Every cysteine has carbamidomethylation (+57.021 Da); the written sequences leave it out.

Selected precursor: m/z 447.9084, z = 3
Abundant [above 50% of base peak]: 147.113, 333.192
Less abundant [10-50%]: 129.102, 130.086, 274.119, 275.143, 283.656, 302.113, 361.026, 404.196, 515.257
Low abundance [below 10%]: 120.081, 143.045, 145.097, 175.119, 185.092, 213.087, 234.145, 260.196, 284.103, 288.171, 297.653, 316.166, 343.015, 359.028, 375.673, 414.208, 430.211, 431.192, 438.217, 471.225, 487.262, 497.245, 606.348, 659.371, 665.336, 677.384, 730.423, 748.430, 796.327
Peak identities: 147.113 (y1 +K) | 260.196 (y2 +I) | 606.348 (y6) | 677.384 (y7 +A) | 748.430 (y8 +A) | 414.208 (b3 +REQ) | 497.245 (b4 +T[Dehydrated]) | 297.653 (b5++ +P) | 665.336 (b6 +A) | 129.102 (y1-H2O) | 130.086 (y1-NH3) | 659.371 (y7-H2O)
Top hit: REQT[Dehydrated]PAASSTAIK
Posterior probability: 0.70
Also possible: -
Observed mass: 1340.703 Da

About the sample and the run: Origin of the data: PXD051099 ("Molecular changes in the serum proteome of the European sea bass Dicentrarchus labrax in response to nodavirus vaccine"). Origin (species): Dicentrarchus labrax. Experimental condition: material: blood serum. The digesting enzyme was trypsin. The measurements were made on Orbitrap Exploris 480.